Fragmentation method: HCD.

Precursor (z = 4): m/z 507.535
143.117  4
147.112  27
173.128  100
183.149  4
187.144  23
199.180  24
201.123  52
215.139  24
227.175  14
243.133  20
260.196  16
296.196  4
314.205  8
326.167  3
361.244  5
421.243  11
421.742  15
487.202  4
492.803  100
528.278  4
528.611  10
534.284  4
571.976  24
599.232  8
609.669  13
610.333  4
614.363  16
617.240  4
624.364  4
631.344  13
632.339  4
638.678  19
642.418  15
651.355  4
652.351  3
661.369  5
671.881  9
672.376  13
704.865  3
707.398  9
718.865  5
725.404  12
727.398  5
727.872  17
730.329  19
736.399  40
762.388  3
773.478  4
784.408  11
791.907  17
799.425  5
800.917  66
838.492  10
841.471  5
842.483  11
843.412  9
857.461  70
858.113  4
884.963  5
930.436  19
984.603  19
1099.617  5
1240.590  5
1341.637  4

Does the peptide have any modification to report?
No, nothing to report.

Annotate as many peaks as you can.
492.80 is y8++; 173.13 is a2; 857.46 is y14++; 800.92 is y13++; 201.12 is b2; 736.40 is y12++; 147.11 is y1; 199.18 is int IL-CO; 571.98 is y14+++; 215.14 is int IT; 187.14 is int IT-CO; 243.13 is int LE; 984.60 is y8; 638.68 is y16+++; 727.87 is y12-NH3++; 791.91 is y13-H2O++; 260.20 is y2; 614.36 is y10++; 642.42 is y6; 227.18 is int IL; 609.67 is y15+++; 671.88 is y11++; 314.21 is b3; 1099.62 is y9; 361.24 is y3; 727.40 is y12-H2O++; 487.20 is int LEED; 296.20 is b3-H2O; 534.28 is y13+++

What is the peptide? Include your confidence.
LSILEEDKDWRPAITIK
Probability correct: 0.99

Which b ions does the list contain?
b2 and b3.

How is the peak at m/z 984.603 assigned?
At m/z 984.603: y8, corresponding to the last 8 residues (WRPAITIK), charge 1+.

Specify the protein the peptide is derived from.
SUMO-conjugating enzyme UBC9 (UBE2I, P63279), residues 94 to 110.